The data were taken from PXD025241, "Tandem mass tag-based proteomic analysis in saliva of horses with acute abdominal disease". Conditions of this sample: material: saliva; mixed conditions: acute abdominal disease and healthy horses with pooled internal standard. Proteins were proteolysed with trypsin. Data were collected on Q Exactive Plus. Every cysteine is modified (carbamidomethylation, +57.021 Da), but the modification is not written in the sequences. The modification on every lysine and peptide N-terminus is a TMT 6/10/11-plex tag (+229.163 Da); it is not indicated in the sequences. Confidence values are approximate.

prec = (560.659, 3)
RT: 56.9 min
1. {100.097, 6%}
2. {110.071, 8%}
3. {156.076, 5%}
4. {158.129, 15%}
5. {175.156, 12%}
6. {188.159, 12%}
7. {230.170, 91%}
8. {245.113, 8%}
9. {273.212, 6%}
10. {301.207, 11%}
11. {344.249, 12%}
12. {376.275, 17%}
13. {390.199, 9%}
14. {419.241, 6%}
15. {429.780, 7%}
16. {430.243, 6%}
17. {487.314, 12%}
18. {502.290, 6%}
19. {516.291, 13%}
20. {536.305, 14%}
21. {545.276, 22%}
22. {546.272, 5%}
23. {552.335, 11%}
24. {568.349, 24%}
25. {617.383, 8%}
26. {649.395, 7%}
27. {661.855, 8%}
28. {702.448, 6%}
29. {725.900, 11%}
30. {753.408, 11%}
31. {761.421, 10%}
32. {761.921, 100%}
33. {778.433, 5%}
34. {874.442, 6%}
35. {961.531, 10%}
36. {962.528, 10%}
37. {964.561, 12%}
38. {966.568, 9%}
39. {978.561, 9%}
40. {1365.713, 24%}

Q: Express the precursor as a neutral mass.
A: With 1.00728 as the proton mass, (m/z − 1.00728) × 3 = 1678.955 Da.

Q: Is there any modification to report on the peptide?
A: No.

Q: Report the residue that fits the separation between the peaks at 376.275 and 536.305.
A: Here the gap is 160.030, a match for cysteine (C) with carbamidomethylation with its residue mass of 160.031.

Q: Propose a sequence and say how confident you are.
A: AEDKEICK (prob. 99%)

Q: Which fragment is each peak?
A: y1 at 376.28, y2 at 536.31, y3 at 649.40, y4 at 778.43, y5++ at 568.35, b1 at 301.21, b3 at 545.28, b5++ at 516.29, a1 at 273.21, whole tag at 230.17

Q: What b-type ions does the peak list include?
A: b1, b3 and b5.

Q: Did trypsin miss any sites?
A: 1; cleavage was missed after K4.

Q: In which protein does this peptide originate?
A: Albumin (ALB, P35747), residues 333 to 340.